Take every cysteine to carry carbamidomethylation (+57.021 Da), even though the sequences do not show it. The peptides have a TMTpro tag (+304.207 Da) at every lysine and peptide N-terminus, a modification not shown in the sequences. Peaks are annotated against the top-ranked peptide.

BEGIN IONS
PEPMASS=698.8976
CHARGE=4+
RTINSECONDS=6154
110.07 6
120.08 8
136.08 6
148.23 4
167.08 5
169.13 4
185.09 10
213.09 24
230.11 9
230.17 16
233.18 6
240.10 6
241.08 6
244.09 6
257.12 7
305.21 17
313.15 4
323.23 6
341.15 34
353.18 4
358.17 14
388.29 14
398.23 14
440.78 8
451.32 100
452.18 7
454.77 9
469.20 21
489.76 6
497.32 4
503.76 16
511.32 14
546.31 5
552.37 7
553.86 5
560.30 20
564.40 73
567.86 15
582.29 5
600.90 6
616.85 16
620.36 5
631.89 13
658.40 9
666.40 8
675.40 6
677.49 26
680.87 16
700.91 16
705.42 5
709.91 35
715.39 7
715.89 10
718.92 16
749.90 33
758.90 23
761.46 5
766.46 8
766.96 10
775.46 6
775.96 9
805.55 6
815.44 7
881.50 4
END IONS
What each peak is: 451.32 y1 | 564.40 y2 | 341.15 int PDQ | 677.49 y3 | 213.09 int PD | 758.90 b10-H2O++ | 469.20 int PDQQ | 560.30 b6++ | 305.21 whole tag | 616.85 b7++ | 503.76 b5++ | 680.87 b8++ | 718.92 b10-H3PO4++ | 567.86 b7-H3PO4++ | 511.32 b6-H3PO4++ | 398.23 b4-H3PO4++ | 631.89 b8-H3PO4++ | 185.09 int PD-CO | 715.89 b9-H2O++ isotope | 454.77 b5-H3PO4++ | 775.96 b11-H3PO4++ isotope | 658.40 b3-H3PO4 | 257.12 int QQ | 815.44 b11-H2O++ | 715.39 b9-H2O++ | 675.40 b9-H3PO4++ | 244.09 int DQ | 775.46 b11-H3PO4++ | 110.07 imm H | 805.55 y4 | 582.29 int PDQQL | 881.50 b13-H3PO4++
Proposed peptide: RQS(+79.97)HLLLQSSIPDQQLLK, probability 99%
Modified residues: phosphorylation on S3
Monoisotopic mass: 2791.5607 Da
Error: +0.2 ppm
Intensity explained: 66%
Bonds covered: 8 of 17
Taxon: Homo sapiens
Measured neutral mass: 2791.561 Da

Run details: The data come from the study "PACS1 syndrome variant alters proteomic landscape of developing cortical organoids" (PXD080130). Sample: Homo sapiens. Organoids were sonicated and digested with trypsin on S-Traps, then labelled in five TMTpro 16-plexes with a pooled reference channel. Peptides were split for high-pH reverse-phase fractionation (8 fractions) and Fe-NTA phosphopeptide enrichment (5 fractions), then analysed on an Orbitrap Fusion Lumos. Sample conditions: material: cortical organoids. Cleaved with trypsin. Mass spectrometer: Orbitrap Fusion Lumos. Fragmentation method: HCD.